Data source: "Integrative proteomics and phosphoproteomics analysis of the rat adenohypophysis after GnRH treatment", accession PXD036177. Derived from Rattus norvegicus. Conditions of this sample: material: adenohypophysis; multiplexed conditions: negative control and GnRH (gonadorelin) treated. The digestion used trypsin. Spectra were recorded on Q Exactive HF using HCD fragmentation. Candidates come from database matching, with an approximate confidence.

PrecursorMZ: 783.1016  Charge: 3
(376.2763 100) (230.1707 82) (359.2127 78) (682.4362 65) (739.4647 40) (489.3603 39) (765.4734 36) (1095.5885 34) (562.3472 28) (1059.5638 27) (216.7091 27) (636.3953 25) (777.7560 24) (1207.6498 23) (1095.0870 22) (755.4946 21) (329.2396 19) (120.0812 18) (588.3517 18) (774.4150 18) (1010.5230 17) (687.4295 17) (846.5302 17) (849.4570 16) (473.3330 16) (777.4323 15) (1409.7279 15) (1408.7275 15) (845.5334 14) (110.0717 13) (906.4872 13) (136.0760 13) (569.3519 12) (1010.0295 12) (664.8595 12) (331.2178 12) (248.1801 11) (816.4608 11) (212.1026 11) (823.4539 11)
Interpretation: (+229.16)-VNHALSEGLGVIAC(+57.02)IGEK(+229.16) with a sodium ion in place of a proton (+21.982 Da); the site is not settled
How sure: uncertain, 40%
Precursor neutral mass: 2346.283 Da
Labelled peaks:
110.0717,H immonium
230.1707,intact tag
329.2396,b(1)
376.2763,y(1)
562.3472,y(3)
664.8595,b(11)²⁺
777.4323,prec-NH3³⁺
906.4872,y(6)
1010.0295,y(17)²⁺
1010.5230,y(17)²⁺ M+1